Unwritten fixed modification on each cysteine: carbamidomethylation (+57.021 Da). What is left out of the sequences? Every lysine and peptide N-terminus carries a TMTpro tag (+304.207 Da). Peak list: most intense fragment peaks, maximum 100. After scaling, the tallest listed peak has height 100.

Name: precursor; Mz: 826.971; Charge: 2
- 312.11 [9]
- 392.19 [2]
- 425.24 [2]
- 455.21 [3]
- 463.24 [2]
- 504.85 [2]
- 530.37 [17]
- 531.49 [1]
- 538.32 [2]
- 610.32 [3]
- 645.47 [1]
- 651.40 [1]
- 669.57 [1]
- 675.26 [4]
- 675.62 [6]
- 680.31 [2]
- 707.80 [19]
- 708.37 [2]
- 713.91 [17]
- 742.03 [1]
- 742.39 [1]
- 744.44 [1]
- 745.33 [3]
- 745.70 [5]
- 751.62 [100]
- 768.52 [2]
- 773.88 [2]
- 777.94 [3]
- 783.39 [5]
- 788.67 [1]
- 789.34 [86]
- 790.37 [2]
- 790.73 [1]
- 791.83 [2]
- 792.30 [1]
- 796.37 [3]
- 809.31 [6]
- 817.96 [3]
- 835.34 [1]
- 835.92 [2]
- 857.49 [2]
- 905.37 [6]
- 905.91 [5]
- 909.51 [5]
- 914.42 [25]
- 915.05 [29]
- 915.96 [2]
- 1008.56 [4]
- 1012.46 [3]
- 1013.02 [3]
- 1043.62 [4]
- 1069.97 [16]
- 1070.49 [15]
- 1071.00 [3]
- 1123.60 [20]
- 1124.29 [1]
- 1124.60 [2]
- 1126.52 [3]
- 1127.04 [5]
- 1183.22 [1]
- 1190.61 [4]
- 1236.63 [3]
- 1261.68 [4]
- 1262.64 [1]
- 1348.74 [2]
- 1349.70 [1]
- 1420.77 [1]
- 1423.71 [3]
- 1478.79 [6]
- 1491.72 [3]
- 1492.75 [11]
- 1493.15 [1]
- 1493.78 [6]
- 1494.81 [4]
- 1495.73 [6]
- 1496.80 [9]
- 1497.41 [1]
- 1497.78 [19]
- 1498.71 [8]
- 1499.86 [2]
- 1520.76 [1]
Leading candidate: SAFWLVDLLER, 90%
Calculated monoisotopic mass: 1651.9258 Da | Share of listed intensity explained: 14% | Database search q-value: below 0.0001 | Protein: Xylose isomerase (xylA, A0A291Q1V4) | Species: Streptomyces formicae | Order not shown by the fragments: L9-E10
What each peak is: 530.37 y(4) | 531.49 y(4) isotope | 610.32 b(3) | 796.37 b(4) | 817.96 prec-18^2 | 857.49 y(7) | 909.51 b(5) | 1008.56 b(6) | 1043.62 y(8) | 1123.60 b(7) | 1190.61 y(9) | 1236.63 b(8) | 1261.68 y(10) | 1262.64 y(10) isotope | 1478.79 b(10)

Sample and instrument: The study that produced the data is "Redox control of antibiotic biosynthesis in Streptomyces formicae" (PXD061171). The sample was sourced from Streptomyces formicae. Digest: trypsin. Instrument: Orbitrap Eclipse (fragmentation by CID). Fragment m/z values are accurate only to about 0.5.